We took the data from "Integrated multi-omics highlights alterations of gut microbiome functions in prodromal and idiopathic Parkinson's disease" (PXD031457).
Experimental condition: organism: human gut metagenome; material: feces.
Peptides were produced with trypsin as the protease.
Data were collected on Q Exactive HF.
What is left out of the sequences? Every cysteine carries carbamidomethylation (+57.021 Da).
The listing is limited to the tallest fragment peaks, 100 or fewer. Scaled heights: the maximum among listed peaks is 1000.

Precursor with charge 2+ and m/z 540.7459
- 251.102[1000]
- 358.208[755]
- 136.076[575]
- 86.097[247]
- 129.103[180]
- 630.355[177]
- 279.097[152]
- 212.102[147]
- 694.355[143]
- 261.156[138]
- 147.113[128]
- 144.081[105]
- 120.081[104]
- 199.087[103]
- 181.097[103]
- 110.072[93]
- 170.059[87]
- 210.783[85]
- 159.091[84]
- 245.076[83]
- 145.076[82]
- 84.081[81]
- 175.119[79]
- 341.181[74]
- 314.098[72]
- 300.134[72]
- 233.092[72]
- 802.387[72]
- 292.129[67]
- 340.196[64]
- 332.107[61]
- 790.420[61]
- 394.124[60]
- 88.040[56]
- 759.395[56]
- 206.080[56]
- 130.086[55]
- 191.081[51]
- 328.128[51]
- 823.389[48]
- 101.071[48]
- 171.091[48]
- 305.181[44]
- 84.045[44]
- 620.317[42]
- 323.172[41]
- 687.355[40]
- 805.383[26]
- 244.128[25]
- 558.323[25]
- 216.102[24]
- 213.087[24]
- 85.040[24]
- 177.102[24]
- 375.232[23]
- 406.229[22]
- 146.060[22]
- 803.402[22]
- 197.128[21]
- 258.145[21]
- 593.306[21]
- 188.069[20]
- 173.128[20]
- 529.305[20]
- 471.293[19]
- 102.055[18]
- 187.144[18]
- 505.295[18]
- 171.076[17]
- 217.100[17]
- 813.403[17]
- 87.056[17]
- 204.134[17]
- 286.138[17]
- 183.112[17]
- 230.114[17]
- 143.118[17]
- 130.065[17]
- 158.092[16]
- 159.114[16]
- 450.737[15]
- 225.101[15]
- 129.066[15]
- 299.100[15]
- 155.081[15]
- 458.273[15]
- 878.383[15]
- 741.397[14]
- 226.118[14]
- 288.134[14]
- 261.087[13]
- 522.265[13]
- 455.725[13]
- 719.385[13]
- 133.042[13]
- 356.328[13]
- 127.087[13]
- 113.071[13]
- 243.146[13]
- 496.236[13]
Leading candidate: DYDESIPNK
Confidence: 0.99
Also possible: -
Chemical formula: C46H69N11O19 | Error: +0.1 ppm | Intensity explained: 60%
Peak annotations:
  147.113 y1
  261.156 y2
  358.208 y3
  471.293 y4
  558.323 y5
  802.387 y7
  279.097 b2
  394.124 b3
  129.103 y1-H2O
  130.086 y1-NH3
  243.146 y2-H2O
  244.128 y2-NH3
  340.196 y3-H2O
  341.181 y3-NH3
  261.087 b2-H2O
  88.040 a1
  251.102 a2
  212.102 int(PN)
  245.076 int(DE)
  314.098 int(DES-H2O)
  332.107 int(DES)
  84.045 imm(E-H2O)
  84.081 imm(K-NH3)
  86.097 imm(L/I)
  87.056 imm(N)
  102.055 imm(E)
  136.076 imm(Y)
  803.402 y7 isotope